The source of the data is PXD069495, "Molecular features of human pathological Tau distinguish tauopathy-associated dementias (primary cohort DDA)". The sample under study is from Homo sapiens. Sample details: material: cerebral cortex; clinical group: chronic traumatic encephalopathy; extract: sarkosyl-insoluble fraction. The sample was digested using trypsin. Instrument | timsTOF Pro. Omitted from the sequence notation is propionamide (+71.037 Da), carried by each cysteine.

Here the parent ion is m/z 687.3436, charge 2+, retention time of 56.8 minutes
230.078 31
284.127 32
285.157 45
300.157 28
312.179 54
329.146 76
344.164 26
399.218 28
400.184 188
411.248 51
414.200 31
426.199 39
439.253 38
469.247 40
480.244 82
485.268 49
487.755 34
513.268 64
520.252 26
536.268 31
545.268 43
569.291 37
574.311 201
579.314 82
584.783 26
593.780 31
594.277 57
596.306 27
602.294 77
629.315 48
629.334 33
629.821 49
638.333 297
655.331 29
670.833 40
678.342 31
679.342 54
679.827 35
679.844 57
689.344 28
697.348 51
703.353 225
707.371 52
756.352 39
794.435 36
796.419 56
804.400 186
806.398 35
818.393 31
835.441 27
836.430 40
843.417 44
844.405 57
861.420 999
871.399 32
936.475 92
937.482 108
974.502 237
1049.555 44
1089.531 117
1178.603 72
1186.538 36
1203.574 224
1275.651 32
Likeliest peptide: AVNDLGTEYVHR
Confidence in the match: confident
Monoisotopic mass: 1372.6735 Da
Backbone bonds with an ion: 9 of 11
Source protein: Glutaminase kidney isoform, mitochondrial (GLS, O94925)
Residues: 296-307
Taxon: Homo sapiens
Peptide ends: one end was not made by the enzyme
Order taken from the database: A1-V2, H11-R12
Peak labels: ND internal 230.078; b3 285.157; y2 312.179; VND internal 329.146; b4 400.184; y3 411.248; y8(2+) 487.755; b5 513.268; y9-H2O(2+) 536.268; y9(2+) 545.268; y4 574.311; y10-NH3(2+) 593.780; y10(2+) 602.294; prec-H2O(2+) 678.342; y5 703.353; y6 804.400; y7-H2O 843.417; y7-NH3 844.405; y7 861.420; y8 974.502; y9 1089.531; y10-NH3 1186.538; y10 1203.574